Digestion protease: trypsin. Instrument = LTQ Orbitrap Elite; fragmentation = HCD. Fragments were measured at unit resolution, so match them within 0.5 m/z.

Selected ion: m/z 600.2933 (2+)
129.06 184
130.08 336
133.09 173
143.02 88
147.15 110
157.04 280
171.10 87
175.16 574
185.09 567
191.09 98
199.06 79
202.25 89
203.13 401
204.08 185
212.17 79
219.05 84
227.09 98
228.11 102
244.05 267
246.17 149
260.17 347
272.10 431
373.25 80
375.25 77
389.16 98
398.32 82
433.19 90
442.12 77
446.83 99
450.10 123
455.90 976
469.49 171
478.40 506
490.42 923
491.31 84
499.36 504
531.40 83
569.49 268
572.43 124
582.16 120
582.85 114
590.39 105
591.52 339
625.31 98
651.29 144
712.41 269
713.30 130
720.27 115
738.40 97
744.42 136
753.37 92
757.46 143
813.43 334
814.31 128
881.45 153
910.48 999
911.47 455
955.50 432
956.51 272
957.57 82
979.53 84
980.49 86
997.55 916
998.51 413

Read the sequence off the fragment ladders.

From precursor m/z 600.2933 and charge 2+, the neutral mass comes to 1198.572 Da.

y series, C-terminal residue first, counted from water plus a proton (19.018):
y1 147.15: +128.13 = K/Q
y2 260.17: +113.02 = L/I
y3 375.25: +115.08 = D
y5 625.31: +250.06 = a gap that fits C + F, or C + M(+15.99), or H + L/I, or S + Y (order open)
y6 712.41: +87.10 = S
y7 813.43: +101.02 = T
y8 910.48: +97.05 = P
y9 997.55: +87.07 = S
The last y ion falls 202.03 short of MH+, which corresponds to a gap that fits A + M, or C + V, or D + S, or T + T (order open)

Putting the steps together: <gap 202.03>SPTS<gap 250.06>DL(K/Q). This is not a full sequence. Each L may be isoleucine.

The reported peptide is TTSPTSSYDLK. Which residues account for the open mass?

202.03 = TT (calculated 202.095)
250.06 = SY (calculated 250.095)
Peptide mass: 1198.572 Da (calculated).

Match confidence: 99%
Peak labels:
| m/z | ion |
|---|---|
| 910.48 | y8 |
| 455.90 | y8(2+) |
| 997.55 | y9 |
| 175.16 | a2 |
| 185.09 | b2-H2O |
| 499.36 | y9(2+) |
| 911.47 | y8 iso1 |
| 272.10 | b3-H2O |
| 998.51 | y9 iso1 |
| 203.13 | b2 |
| 260.17 | y2 |
| 591.52 | precursor-H2O(2+) |
| 130.08 | y1-NH3 |
| 813.43 | y7 |
| 712.41 | y6 |
| 129.06 | y1-H2O |
| 713.30 | y6 iso1 |
| 814.31 | y7 iso1 |
| 147.15 | y1 |
| 625.31 | y5 |
| 980.49 | y9-NH3 |
| 979.53 | y9-H2O |
| 375.25 | y3 |